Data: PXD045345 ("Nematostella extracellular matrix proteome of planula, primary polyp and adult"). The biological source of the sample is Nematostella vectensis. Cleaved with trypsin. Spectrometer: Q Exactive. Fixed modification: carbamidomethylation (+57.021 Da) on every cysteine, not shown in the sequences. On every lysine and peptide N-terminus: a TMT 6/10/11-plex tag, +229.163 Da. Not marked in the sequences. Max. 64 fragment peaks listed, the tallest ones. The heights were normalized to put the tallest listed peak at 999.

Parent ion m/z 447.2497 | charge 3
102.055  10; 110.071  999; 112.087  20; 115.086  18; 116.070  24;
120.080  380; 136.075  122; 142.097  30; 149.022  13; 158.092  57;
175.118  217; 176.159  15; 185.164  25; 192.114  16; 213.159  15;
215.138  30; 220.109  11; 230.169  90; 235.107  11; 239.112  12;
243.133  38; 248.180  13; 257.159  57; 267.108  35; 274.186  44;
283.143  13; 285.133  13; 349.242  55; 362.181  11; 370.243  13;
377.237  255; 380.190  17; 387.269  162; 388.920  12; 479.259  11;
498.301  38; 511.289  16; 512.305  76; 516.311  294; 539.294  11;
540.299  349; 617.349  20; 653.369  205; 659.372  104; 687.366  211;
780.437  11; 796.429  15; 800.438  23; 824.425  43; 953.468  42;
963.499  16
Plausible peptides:
- FYFHELVR (prob. 0.99)
Molecular formula: C63[13C]4H95N14[15N]O14
Monoisotopic mass: 1338.7287 Da
Bonds covered: 7 of 7
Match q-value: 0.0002
Protein: Importin-5 (NEMVEDRAFT_v1g235624, A7SKV7)
Position in protein: 699-706
Protein's organism: Nematostella vectensis
Fragment assignments: immonium E 102.055; immonium H 110.071; immonium R-17 112.087; immonium F 120.080; immonium Y 136.075; y1-17 158.092; y1 175.118; internal LV-28 185.164; internal LV 213.159; internal EL-28 215.138; tag ion 230.169; internal HE-28 239.112; internal EL 243.133; y2-17 257.159; internal HE 267.108; y2 274.186; internal FH 285.133; a1 349.242; internal HEL-18 362.181; y3-17 370.243; b1 377.237; internal HEL 380.190; y3 387.269; internal HELV 479.259; y4-18 498.301; a2 512.305; y4 516.311; b2 540.299; y5 653.369; a3 659.372; b3 687.366; a4 796.429; y6 800.438; b4 824.425; b5 953.468; y7 963.499